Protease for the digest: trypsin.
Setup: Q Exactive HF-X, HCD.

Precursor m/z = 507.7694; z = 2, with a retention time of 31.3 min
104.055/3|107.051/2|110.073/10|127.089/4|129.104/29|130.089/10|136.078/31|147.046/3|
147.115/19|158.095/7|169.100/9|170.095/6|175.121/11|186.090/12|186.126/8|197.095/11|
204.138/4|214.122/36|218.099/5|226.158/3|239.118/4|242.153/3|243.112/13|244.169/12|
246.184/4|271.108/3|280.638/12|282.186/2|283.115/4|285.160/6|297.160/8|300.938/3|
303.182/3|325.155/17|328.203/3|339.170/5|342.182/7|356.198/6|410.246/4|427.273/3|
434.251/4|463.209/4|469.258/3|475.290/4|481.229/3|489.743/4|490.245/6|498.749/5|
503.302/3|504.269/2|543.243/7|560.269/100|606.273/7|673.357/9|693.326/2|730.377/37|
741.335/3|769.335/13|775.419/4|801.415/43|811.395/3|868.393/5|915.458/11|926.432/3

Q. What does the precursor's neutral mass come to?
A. That works out to 1013.524 Da: (m/z − 1.00728) × 2.

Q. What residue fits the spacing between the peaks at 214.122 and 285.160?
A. The gap amounts to 71.038; the matching residue is alanine (A) at residue mass 71.037.

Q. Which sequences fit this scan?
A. VNAGLPC(cam)GAR
Estimated confidence: very strong, 99%

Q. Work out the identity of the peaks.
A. y5 at 560.269, y8 at 801.415, y7 at 730.377, b2 at 214.122, b4-17 at 325.155, int(NAG) at 243.112, int(NA) at 186.090, y5^2+ at 280.638, y1 at 175.121, b2-17 at 197.095, y9 at 915.458, y6 at 673.357, a2 at 186.126, b4 at 342.182, y5-17 at 543.243, y1-17 at 158.095, int(NAGL) at 356.198, b3 at 285.160, int(AGL) at 242.153, y3 at 303.182

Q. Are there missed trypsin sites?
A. None present.

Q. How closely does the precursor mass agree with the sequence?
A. Using the theoretical m/z of 507.7611, one obtains an error of +16.3 ppm.

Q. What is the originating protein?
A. Glycerol dehydrogenase (MX635_09215, A0AAW8RED7, Carnobacterium divergens), residues 187 to 196 (shared; other genes: 1).

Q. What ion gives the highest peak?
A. mz=560.269; ion=y5; description=the last 5 residues (PCGAR), charge 1+